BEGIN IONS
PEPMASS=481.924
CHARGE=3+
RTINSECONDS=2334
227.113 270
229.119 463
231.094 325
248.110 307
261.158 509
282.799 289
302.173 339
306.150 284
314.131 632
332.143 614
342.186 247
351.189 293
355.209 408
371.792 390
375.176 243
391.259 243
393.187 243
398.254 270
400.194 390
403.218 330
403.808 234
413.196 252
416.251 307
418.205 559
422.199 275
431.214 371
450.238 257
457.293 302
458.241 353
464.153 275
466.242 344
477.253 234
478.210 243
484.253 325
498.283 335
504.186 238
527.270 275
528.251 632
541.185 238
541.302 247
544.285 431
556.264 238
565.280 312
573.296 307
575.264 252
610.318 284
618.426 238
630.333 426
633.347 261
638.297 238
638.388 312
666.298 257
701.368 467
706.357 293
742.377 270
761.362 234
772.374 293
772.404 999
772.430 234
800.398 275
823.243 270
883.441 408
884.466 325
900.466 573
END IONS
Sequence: TTEVIQAAFQHAK (confidence 99%)
Bonds covered: 7 of 12 | Neutral mass: 1442.750 Da
Fragment annotation:
772.404  y7
314.131  b3-H2O
332.143  b3
900.466  y8
418.205  internal-QAAF
701.368  y6
630.333  y5
355.209  y3
883.441  y8-NH3
431.214  b4
466.242  y4-NH3
403.218  a4
351.189  y6^2+
413.196  b4-H2O

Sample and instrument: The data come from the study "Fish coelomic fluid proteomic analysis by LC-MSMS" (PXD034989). Proteins were digested with trypsin. Spectrometer: timsTOF Pro.